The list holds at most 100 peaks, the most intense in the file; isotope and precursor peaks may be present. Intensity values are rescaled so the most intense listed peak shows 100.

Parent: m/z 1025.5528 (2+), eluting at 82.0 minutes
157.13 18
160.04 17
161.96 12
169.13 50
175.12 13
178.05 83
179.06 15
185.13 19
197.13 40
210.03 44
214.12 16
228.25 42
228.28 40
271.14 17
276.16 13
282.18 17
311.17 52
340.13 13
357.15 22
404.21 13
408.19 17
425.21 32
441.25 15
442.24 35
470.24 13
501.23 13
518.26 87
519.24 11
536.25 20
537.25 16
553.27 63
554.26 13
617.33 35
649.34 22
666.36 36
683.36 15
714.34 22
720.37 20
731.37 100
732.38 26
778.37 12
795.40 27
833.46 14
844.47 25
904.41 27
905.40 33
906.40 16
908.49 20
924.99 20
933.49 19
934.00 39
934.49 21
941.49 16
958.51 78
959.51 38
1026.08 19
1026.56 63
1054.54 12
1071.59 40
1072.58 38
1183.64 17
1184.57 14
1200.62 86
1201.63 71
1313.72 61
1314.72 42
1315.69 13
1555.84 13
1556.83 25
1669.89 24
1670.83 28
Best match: IAPVNNQIEININVNQEK
Assignment confidence: near certain
Formula: C88H148N26O30 | Calculated mass: 2049.0855 Da | Explained intensity: 63% | Backbone bonds with an ion: 13 of 17 | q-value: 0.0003 | Measured neutral mass: 2049.091 Da | Stretches of unproven order: I1-A2, V4-N5, N6-Q7, E17-K18
Identified fragments: 157.13 -> a2 | 169.13 -> int. PV-28 | 185.13 -> b2 | 197.13 -> int. PV | 214.12 -> int. VN | 276.16 -> y2 | 282.18 -> b3 | 311.17 -> int. PVN | 357.15 -> int. NNQ | 404.21 -> y3 | 425.21 -> int. PVNN | 441.25 -> int. NINV | 470.24 -> int. NNQI | 501.23 -> y4-17 | 518.26 -> y4 | 553.27 -> int. PVNNQ | 617.33 -> y5 | 666.36 -> int. PVNNQI | 714.34 -> y6-17 | 720.37 -> b7-17 | 731.37 -> y6 | 732.38 -> y6 iso1 | 833.46 -> b8-17 | 844.47 -> y7 | 924.99 -> y16-17^2 | 933.49 -> y16^2 | 934.00 -> y16^2 iso1 | 934.49 -> y16^2 iso2 | 941.49 -> y8-17 | 958.51 -> y8 | 959.51 -> y8 iso1 | 1054.54 -> y9-17 | 1071.59 -> y9 | 1072.58 -> y9 iso1 | 1200.62 -> y10 | 1201.63 -> y10 iso1 | 1313.72 -> y11 | 1314.72 -> y11 iso1 | 1555.84 -> y13

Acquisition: The biological source of the sample is Temnothorax nylanderi. The study asks how the cestode Anomotaenia brevis changes its ant intermediate host Temnothorax nylanderi, which lives longer and changes behaviour and colour when infected. Haemolymph proteomes of infected ants and uninfected ants were compared to find parasite-secreted proteins and shifts in host proteins. The enzyme used for digestion was trypsin. The fragmentation method was HCD, and the measurements were made on Q Exactive HF.